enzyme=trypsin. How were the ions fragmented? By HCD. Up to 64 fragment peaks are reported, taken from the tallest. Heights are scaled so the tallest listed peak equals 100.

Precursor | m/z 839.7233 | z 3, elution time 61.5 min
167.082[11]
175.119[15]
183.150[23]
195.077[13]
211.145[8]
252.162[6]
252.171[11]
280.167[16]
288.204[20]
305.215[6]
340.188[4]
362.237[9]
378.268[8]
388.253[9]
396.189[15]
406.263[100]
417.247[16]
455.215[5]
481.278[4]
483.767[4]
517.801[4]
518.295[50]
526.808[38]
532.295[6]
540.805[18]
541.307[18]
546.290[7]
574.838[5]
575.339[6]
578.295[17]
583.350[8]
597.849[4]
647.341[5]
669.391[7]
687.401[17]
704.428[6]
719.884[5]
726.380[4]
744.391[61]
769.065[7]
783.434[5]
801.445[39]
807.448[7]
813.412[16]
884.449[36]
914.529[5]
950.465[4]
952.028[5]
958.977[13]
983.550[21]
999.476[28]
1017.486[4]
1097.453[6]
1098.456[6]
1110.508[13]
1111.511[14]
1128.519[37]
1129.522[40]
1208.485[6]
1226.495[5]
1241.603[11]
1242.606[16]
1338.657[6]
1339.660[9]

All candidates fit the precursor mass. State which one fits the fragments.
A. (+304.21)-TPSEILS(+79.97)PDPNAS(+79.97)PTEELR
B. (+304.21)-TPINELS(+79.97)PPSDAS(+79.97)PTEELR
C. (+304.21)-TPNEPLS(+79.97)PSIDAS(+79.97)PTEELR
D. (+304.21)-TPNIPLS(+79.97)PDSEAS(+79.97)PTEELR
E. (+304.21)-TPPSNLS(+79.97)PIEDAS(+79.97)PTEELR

Answer: E
Matched b and y ion counts: 7 for A, 8 for B, 8 for C, 7 for D and 12 for E.

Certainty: 0.99
Explained peaks: 175.119 y1+ | 183.150 internal PI-CO | 211.145 internal PI | 288.204 y2+ | 305.215 tag ion | 340.188 internal PIE | 378.268 a1+ | 396.189 internal PPSN | 406.263 b1+ | 417.247 y3+ | 455.215 internal PIED | 546.290 y4+ | 647.341 y5+ | 669.391 b4-H2O+ | 687.401 b4+ | 726.380 y6-H2O+ | 744.391 y6+ | 783.434 b5-H2O+ | 801.445 b5+ | 813.412 y7-H3PO4+ | 884.449 y8-H3PO4+ | 914.529 b6+ | 983.550 b7-H3PO4+ | 999.476 y9-H3PO4+ | 1097.453 y9+ | 1098.456 y9+ isotope | 1128.519 y10-H3PO4+ | 1129.522 y10-H3PO4+ isotope | 1208.485 y10-H2O+ | 1226.495 y10+ | 1241.603 y11-H3PO4+ | 1242.606 y11-H3PO4+ isotope | 1338.657 y12-H3PO4+ | 1339.660 y12-H3PO4+ isotope